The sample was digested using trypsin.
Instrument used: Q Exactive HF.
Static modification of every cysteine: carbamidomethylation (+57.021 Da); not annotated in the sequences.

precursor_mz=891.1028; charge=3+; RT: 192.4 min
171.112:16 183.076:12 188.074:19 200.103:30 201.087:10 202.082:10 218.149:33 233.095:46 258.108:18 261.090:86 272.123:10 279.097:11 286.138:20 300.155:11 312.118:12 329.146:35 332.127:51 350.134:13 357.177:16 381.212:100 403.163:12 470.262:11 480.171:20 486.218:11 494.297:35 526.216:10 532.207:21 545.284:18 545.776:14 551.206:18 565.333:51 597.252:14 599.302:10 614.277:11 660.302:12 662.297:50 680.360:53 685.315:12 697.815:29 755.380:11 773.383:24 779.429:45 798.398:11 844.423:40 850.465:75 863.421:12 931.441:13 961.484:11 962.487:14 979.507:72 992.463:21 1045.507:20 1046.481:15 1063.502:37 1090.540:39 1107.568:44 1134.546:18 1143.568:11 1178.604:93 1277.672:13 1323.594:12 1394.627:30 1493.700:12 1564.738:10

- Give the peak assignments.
  171.112 -> int AV; 183.076 -> int EA-H2O; 200.103 -> int AQ; 201.087 -> int EA; 202.082 -> int SN; 218.149 -> y2; 233.095 -> a2; 258.108 -> int QE; 261.090 -> b2; 272.123 -> int EAA; 279.097 -> int YD; 286.138 -> int DAV; 300.155 -> int EAV; 329.146 -> int AQE; 332.127 -> b3; 350.134 -> int YDA; 357.177 -> int DAVA; 381.212 -> y3; 403.163 -> b4; 480.171 -> int SNYD; 494.297 -> y4; 532.207 -> b5; 545.284 -> y10-H2O^2+; 545.776 -> y10-NH3^2+; 565.333 -> y5; 660.302 -> b6; 662.297 -> b12^2+; 680.360 -> y6; 697.815 -> b13^2+; 755.380 -> b7-H2O; 773.383 -> b7; 779.429 -> y7; 844.423 -> b8; 850.465 -> y8; 962.487 -> y9-NH3; 979.507 -> y9; 1045.507 -> b10; 1090.540 -> y10-NH3; 1107.568 -> y10; 1178.604 -> y11; 1277.672 -> y12; 1323.594 -> b12; 1394.627 -> b13; 1493.700 -> b14; 1564.738 -> b15

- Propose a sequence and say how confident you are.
  MEAAEKLASNYDAVAQEAVDAIYAK (firm, 99%)

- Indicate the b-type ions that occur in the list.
  b2, b3, b4, b5, b6, b7, b8, b10, b12, b13, b14 and b15.

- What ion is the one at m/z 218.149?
  What appears at m/z 218.149 is y2, namely the last 2 residues (AK), charge 1+.

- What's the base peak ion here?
  Identity of m/z 381.212: y3 - the last 3 residues (YAK), charge 1+.